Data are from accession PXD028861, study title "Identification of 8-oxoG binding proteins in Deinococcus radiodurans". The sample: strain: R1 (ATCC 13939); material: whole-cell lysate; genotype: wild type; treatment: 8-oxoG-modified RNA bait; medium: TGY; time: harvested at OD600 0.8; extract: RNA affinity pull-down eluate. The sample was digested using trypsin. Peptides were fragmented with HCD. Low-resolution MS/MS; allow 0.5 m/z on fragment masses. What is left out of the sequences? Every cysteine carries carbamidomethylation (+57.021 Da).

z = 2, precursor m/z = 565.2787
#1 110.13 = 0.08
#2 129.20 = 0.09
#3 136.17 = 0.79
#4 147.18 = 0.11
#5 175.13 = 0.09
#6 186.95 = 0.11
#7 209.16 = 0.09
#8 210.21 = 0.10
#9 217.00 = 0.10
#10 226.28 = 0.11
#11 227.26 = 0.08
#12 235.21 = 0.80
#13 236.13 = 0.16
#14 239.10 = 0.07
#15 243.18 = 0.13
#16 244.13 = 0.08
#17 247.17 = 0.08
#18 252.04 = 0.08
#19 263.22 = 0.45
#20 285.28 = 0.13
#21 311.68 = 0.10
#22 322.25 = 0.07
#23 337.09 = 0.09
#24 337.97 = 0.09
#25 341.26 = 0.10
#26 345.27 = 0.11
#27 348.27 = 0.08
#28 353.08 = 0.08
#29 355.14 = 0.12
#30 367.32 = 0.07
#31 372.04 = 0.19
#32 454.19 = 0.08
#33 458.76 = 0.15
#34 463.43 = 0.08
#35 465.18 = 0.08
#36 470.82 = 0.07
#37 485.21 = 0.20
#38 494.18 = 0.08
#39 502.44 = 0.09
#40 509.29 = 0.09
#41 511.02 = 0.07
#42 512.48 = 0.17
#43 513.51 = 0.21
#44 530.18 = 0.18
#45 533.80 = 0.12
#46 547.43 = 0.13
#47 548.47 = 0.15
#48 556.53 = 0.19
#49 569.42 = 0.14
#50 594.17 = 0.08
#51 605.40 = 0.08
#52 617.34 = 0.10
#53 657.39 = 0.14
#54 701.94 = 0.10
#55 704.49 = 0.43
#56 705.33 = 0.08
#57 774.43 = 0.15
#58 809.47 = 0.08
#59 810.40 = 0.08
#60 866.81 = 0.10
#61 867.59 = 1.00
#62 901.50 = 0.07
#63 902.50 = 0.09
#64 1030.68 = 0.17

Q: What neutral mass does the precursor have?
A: Take the m/z, subtract 1.00728, multiply what remains by 2, and you get 1128.543 Da.

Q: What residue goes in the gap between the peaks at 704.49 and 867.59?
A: The spacing of 163.10 matches tyrosine (Y), whose residue mass is 163.06.

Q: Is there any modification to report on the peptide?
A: No modifications to list.

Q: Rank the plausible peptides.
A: VYYSDQQVK 0.95

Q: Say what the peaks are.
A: y1-H2O (129.20); imm(Y) (136.17); y1 (147.18); a2 (235.21); y4++ (252.04); b2 (263.22); y6++ (353.08); y4 (502.44); b4 (513.51); precursor-H2O++ (556.53); y5 (617.34); y6 (704.49); y6 iso1 (705.33); y7 (867.59); y8 (1030.68)

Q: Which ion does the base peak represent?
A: Ion y7 is the peak at m/z 867.59: the last 7 residues (YSDQQVK), charge 1+.

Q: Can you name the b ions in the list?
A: b2 and b4.

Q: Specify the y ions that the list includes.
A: y1, y4, y5, y6, y7 and y8.